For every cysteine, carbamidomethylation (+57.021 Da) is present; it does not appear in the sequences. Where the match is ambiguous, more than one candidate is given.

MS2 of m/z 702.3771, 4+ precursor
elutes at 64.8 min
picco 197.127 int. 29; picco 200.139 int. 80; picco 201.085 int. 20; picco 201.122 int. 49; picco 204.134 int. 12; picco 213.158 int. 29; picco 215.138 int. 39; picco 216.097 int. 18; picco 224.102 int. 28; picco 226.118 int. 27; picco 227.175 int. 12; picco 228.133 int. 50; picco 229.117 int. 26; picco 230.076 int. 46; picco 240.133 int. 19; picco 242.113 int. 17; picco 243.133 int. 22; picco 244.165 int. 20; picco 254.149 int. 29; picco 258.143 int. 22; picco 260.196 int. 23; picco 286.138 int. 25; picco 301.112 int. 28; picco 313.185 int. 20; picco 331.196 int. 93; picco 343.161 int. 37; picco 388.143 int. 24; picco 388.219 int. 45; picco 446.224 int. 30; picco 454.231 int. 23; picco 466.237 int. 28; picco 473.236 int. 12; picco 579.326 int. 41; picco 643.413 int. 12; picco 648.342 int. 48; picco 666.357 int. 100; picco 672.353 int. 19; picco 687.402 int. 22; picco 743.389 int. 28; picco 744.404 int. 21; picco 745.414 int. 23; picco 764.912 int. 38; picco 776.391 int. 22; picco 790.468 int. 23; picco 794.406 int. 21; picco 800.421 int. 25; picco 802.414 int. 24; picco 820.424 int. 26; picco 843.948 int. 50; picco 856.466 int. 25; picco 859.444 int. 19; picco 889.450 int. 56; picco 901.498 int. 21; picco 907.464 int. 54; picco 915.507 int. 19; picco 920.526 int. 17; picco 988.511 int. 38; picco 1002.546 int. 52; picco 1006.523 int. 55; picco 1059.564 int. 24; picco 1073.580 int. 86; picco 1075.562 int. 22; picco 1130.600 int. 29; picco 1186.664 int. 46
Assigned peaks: no assignments
Assignment: no confident match
Measured neutral mass: 2805.479 Da

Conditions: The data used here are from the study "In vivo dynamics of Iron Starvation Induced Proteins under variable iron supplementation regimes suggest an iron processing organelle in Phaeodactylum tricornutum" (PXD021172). The sample under study is from Phaeodactylum tricornutum. Recorded for this sample: material: cells. Digestion: trypsin. Instrument of acquisition: Q Exactive Plus.